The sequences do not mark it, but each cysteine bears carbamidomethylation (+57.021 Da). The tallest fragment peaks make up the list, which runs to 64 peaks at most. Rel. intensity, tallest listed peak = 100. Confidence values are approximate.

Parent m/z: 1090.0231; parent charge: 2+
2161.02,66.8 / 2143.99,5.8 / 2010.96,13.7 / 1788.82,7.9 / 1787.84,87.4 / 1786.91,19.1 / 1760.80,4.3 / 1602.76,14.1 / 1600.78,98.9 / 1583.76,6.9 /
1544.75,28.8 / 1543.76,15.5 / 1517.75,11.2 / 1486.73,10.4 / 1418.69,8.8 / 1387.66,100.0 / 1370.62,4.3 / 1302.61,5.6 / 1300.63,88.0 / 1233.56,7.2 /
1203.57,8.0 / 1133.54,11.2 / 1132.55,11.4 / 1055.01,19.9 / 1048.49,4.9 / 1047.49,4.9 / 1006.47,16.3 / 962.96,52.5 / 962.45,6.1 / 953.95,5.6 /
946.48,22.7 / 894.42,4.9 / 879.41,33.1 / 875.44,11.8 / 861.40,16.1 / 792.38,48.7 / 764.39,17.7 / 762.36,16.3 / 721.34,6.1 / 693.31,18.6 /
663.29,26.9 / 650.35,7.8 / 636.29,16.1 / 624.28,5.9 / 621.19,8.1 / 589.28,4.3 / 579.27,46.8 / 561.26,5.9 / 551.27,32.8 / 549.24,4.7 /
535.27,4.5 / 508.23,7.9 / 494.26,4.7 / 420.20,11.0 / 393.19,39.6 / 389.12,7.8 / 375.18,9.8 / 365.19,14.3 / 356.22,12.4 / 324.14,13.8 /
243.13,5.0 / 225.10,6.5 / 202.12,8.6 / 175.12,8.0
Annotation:
  175.12 y1 +R
  420.20 y3 +MN
  549.24 y4 +E
  663.29 y5 +N
  762.36 y6 +V
  875.44 y7 +L
  946.48 y8 +A
  1132.55 y10 +GE
  1203.57 y11 +A
  1300.63 y12 +P
  1387.66 y13 +S
  1486.73 y14 +V
  1543.76 y15 +G
  1600.78 y16 +G
  962.45 y18^2 +HW
  2010.96 y19 +S
  393.19 b4
  579.27 b5 +W
  636.29 b6 +G
  693.31 b7 +G
  792.38 b8 +V
  879.41 b9 +S
  1047.49 b11 +PA
  1233.56 b13 +GE
  1370.62 y13-17
  1583.76 y16-17
  953.95 y18-17^2
  375.18 b4-18
  561.26 b5-18
  861.40 b9-18
  365.19 a4
  551.27 a5
  764.39 a8
  225.10 int. SH
  324.14 int. HW
  508.23 int. PSHW
Proposed peptides: {"APSHWGGVSPAGEALVNEMNR": "99%"}
Theoretical neutral mass: 2178.0276 Da
Share of listed intensity explained: 65%
Cleavages seen: 17 of 20
Protein: Dipeptidase (SMACR_06589, A0A8S8ZTT7)
Organism: Sordaria macrospora
Neutral mass: 2178.032 Da
Order taken from the database: A1-P2, G12-E13, M19-N20

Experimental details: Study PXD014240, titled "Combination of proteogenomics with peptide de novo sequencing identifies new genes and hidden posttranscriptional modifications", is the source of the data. The sample was taken from Sordaria macrospora. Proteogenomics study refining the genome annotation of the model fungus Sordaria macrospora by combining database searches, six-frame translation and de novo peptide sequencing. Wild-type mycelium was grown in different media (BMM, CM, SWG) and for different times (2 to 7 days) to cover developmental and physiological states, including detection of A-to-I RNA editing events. Cleaved with trypsin.